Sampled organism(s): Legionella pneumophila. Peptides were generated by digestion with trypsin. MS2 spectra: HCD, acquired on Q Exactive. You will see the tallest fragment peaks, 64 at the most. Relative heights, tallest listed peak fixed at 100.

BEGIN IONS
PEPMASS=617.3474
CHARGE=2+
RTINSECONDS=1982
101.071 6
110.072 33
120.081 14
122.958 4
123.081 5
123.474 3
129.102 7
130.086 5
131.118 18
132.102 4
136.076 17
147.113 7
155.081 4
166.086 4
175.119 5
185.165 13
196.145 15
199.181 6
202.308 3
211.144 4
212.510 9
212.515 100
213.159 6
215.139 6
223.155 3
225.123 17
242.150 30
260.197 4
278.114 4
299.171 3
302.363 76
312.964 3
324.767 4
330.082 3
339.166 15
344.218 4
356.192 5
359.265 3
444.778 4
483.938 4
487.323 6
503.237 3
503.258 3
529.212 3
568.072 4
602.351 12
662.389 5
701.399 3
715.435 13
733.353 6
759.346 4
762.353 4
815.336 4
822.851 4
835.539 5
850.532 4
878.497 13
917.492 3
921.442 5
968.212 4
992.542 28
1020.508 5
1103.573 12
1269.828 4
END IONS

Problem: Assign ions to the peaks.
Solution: 147.11 [y1]; 260.20 [y2]; 359.27 [y3]; 487.32 [y4]; 602.35 [y5]; 715.44 [y6]; 878.50 [y7]; 992.54 [y8]; 242.15 [b2]; 356.19 [b3]; 129.10 [y1-H2O]; 130.09 [y1-NH3]; 1103.57 [y9-NH3]; 225.12 [b2-NH3]; 339.17 [b3-NH3]; 101.07 [imm. Q]; 136.08 [imm. Y]

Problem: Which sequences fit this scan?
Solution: IQNYIDQVIK
P(correct): 99%

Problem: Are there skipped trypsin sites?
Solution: No missed sites.